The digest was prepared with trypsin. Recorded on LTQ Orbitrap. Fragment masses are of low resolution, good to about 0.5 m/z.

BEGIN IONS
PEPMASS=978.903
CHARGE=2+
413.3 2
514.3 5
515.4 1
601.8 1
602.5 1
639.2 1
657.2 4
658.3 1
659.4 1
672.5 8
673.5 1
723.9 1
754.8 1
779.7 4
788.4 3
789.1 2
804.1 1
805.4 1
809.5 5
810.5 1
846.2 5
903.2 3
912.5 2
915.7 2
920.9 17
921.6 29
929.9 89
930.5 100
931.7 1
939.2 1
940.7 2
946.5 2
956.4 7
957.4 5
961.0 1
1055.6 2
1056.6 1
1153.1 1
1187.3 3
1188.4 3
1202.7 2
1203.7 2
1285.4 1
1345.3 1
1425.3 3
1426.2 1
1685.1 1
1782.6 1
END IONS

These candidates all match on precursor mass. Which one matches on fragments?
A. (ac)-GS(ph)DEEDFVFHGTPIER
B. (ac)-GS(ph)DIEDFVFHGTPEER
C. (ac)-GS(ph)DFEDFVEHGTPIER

Result: A, (ac)-GS(ph)DEEDFVFHGTPIER. b and y ions matched in the spectrum: 14 for A, 3 for B and 8 for C.

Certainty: 99%
Fragment assignments:
- b4-H3PO4, 413.3
- y4, 514.3
- y4 iso1, 515.4
- b6-H3PO4, 657.2
- b6-H3PO4 iso1, 658.3
- y6, 672.5
- y13++, 788.4
- y7, 809.5
- y7 iso1, 810.5
- y14++, 846.2
- b8-H3PO4, 903.2
- parent-H3PO4++, 929.9
- y8, 956.4
- y8 iso1, 957.4
- y10, 1202.7
- y10 iso1, 1203.7